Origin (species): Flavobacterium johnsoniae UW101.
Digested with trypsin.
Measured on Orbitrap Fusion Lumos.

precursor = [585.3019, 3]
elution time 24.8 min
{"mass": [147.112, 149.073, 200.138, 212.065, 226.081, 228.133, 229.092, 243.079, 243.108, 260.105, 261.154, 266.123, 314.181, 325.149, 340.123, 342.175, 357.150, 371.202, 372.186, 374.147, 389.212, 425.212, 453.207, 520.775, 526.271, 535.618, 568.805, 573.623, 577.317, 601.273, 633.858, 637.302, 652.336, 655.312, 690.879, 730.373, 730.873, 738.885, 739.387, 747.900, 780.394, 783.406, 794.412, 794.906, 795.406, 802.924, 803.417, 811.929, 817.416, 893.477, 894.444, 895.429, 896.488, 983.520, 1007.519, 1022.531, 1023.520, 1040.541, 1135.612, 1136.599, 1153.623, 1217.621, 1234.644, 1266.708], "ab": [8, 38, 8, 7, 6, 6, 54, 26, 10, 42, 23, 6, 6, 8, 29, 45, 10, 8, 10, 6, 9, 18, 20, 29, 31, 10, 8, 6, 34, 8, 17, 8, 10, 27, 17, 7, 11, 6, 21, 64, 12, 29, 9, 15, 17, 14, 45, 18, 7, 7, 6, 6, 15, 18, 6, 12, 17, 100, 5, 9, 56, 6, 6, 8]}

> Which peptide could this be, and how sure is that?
{"MQNNLLGSLKEHQNK": "99%"}

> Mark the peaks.
147.112 = y1 | 200.138 = int. NL-CO | 228.133 = int. NL | 229.092 = int. NN | 243.079 = b2-NH3 | 243.108 = int. QN | 260.105 = b2 | 261.154 = y2 | 266.123 = int. HQ | 342.175 = int. NNL | 357.150 = int. QNN | 371.202 = y3-H2O | 372.186 = y3-NH3 | 374.147 = b3 | 389.212 = y3 | 520.775 = y9++ | 526.271 = y4 | 568.805 = y10-NH3++ | 577.317 = y10++ | 601.273 = b5 | 633.858 = y11++ | 637.302 = y5-H2O | 655.312 = y5 | 690.879 = y12++ | 739.387 = y13-NH3++ | 747.900 = y13++ | 783.406 = y6 | 802.924 = y14-H2O++ | 803.417 = y14-NH3++ | 811.929 = y14++ | 896.488 = y7 | 983.520 = y8 | 1022.531 = y9-H2O | 1023.520 = y9-NH3 | 1040.541 = y9 | 1135.612 = y10-H2O | 1136.599 = y10-NH3 | 1153.623 = y10 | 1266.708 = y11

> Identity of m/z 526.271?
It is y4 at m/z 526.271: the last 4 residues (HQNK), charge 1+.

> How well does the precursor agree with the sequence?
Computed m/z 585.3053, giving -5.8 ppm error.

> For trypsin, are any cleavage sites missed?
The missed-cleavage count is 1, with no cut after K10.

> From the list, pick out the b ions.
b2, b3 and b5.